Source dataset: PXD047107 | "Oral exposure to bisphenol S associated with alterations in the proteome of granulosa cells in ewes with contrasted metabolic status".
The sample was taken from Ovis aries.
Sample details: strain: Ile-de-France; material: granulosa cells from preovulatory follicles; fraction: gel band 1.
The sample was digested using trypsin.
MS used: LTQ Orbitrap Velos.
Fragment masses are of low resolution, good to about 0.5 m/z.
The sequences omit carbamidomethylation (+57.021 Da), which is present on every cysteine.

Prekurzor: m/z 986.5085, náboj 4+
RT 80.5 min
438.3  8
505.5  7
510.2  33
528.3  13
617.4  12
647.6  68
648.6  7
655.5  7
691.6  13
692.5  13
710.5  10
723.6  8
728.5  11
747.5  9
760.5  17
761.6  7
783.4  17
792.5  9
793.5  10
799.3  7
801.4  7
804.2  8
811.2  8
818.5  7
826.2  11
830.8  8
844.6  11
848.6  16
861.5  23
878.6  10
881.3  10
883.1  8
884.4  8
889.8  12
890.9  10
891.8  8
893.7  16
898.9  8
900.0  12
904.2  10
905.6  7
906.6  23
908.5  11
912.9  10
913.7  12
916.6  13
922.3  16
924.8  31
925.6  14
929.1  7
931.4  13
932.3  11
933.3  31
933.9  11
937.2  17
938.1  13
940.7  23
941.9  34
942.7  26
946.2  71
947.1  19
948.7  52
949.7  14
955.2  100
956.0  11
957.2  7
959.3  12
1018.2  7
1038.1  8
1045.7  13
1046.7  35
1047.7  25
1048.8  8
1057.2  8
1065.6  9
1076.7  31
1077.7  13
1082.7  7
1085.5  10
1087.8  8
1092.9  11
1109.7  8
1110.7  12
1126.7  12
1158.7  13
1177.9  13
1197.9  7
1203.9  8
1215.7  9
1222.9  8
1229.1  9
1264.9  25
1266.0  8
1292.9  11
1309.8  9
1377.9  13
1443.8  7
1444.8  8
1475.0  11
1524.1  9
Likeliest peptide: EGFGHLSPTGNTEFWLGN(deam)EKIHLISTQSTIPYVLR, low, 60%; else EGFGHLSPTGNTEFWLGNEKIHLISTQSTIPYVLR selected as M+1, very low, 25%
Ions assigned (first sequence):
647.6: y5
760.5: y6
861.5: y7
948.7: y8
1076.7: y9
1177.9: y10
1264.9: y11
1377.9: y12
1057.2: y18²⁺
528.3: b5
728.5: b7
1038.1: b19²⁺
1158.7: b21²⁺
844.6: y7-NH3
510.2: b5-H2O
710.5: b7-H2O
908.5: b9-H2O
648.6: y5 13C
761.6: y6 13C
949.7: y8 13C
1077.7: y9 13C
1266.0: y11 13C